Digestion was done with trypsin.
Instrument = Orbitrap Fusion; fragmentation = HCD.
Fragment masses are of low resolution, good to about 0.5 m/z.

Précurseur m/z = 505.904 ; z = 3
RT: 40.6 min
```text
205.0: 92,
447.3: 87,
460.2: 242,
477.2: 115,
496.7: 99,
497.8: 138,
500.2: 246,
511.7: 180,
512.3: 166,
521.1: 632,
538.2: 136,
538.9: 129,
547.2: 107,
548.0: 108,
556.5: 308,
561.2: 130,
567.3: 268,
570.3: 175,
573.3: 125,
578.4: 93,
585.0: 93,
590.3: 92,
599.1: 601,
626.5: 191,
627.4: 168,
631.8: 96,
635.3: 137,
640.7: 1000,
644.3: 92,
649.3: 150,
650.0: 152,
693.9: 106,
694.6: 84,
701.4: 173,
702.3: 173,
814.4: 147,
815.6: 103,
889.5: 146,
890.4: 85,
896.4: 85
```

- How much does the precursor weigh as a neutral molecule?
  Computed: 1514.690 Da. Method: (m/z − 1.00728) × 3.

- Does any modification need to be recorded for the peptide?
  No, none.

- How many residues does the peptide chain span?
  The peptide is 15 residues long.

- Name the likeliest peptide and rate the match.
  FGWSGHSHGSVGTIS - almost certain, 99%

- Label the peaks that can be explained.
  205.0 [b2] | 460.2 [b4-H2O] | 477.2 [b9++] | 500.2 [prec-H2O+++] | 521.1 [b10++] | 570.3 [b11++] | 599.1 [b12++] | 644.3 [a6] | 649.3 [b13++] | 896.4 [b8]

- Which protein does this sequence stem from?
  E3 ubiquitin-protein ligase KEG (KEG, Q9FY48), residues 1450 to 1464 (shared; other genes: 3).

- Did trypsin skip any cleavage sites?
  None were missed.

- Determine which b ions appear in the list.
  b2, b8, b9, b10, b11, b12 and b13.

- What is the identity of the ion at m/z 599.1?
  The peak at m/z 599.1 comes from b12++, that is, the first 12 residues (FGWSGHSHGSVG), charge 2+.